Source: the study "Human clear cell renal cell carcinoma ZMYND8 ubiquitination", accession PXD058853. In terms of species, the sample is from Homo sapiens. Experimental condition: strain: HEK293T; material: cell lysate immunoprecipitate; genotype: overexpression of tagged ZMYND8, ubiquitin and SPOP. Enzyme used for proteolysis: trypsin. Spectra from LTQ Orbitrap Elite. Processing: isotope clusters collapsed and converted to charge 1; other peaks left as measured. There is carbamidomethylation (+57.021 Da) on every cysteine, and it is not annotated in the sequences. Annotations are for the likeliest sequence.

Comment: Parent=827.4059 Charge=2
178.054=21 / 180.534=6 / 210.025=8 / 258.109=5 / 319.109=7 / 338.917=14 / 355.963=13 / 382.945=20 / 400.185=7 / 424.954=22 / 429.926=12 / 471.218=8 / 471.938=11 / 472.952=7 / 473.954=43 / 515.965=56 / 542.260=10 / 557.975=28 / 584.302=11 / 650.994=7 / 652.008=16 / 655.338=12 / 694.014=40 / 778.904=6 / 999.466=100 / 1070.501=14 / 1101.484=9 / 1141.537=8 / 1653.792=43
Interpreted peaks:
internal AGE	258.109
b7	584.302
b8	655.338
y10	999.466
y11	1070.501
y12	1141.537
prec	1653.792
Candidate: LAGEAAAAPGPGTPCASR (0.60)
Precursor neutral mass: 1652.797 Da